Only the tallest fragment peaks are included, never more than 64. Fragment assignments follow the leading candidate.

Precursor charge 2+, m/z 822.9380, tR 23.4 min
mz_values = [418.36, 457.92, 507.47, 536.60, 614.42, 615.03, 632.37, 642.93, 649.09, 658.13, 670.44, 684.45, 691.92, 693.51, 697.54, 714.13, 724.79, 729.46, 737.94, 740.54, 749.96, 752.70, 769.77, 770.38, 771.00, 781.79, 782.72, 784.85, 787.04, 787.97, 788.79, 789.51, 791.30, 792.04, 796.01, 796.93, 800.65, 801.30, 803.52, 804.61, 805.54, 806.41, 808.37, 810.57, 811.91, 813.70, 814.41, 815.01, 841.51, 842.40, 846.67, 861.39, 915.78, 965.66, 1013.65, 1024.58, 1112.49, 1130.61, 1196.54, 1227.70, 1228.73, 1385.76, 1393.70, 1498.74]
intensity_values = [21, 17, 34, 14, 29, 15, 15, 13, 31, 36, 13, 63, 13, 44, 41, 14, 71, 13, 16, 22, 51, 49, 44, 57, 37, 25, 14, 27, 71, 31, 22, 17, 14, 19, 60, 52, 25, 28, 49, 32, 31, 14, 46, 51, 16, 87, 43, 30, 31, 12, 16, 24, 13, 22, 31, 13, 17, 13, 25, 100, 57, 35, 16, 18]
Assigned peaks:
  418.36 y4
  632.37 y6
  1196.54 y11
  800.65 b6
  457.92 b7^2+
  1013.65 b8
  507.47 b8^2+
  1112.49 b9
  1227.70 b10
  658.13 b11^2+
  1385.76 b12
  693.51 b12^2+
  1498.74 b13
  749.96 b13^2+
  670.44 b5-17
  614.42 y6-18 or b10^2+
  813.70 p-18^2+
  1228.73 b10 iso1
Rank 1: RYEHTLNVVDSALK (0.99)
Mods: none
Elemental formula: C72H117N21O23
Monoisotopic mass: 1643.8631 Da
Precursor error: -1.0 ppm
Cleavages seen: 9 of 13
Residues whose order the peaks leave open: R1-E3, H4-L6

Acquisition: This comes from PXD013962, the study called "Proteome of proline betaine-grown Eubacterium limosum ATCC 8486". The sample derives from Eubacterium limosum. The sample: strain: ATCC 8486; material: cells; medium: defined medium with 50 mM proline betaine; treatment: growth substrate proline betaine. Protein digestion was performed with trypsin. Analysis was carried out on Orbitrap Fusion. Low-resolution MS/MS; allow 0.5 m/z on fragment masses.